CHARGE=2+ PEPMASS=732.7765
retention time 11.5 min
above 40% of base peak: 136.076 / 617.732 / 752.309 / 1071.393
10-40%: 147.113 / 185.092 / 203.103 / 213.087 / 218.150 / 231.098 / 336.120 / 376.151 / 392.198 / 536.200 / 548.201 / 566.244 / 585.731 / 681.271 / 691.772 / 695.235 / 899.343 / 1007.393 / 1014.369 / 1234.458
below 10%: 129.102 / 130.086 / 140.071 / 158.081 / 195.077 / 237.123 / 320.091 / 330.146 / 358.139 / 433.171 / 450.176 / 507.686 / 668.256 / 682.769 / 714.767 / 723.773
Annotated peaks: {"147.113": "y1", "218.150": "y2", "392.198": "y3", "1014.369": "y8", "507.686": "y8++", "1071.393": "y9", "536.200": "y9++", "1234.458": "y10", "617.732": "y10++", "668.256": "y11++", "231.098": "b2", "129.102": "y1-H2O", "130.086": "y1-NH3", "1007.393": "y9-CH4SO", "585.731": "y10-CH4SO++", "213.087": "b2-H2O", "376.151": "b3-H2O", "433.171": "b4-H2O", "203.103": "a2", "723.773": "precursor-H2O++", "136.076": "immonium Y"}
Rank 1: ETYGEM[Oxidation]ADC[Carbamidomethyl]C[Propionamide]AK
Match probability: 90%
Alternative assignments: nothing close
PTMs: oxidation on M6, carbamidomethylation on C9 and propionamide on C10 | Chemical formula: C57H89N15O24S3 | Monoisotopic mass: 1463.5367 Da | Protein's organism: Homo sapiens | Measured neutral mass: 1463.538 Da

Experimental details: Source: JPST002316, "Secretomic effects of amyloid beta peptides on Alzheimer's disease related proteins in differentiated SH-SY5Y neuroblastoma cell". The sample is from Homo sapiens. Sample conditions: strain: SH-SY5Y; material: culture medium (secretome); treatment: none; medium: DMEM with 10% FBS; method: nanoLC ZenoTOF 7600 DDA. The proteins had been digested by trypsin. Precursor fragmentation: HCD.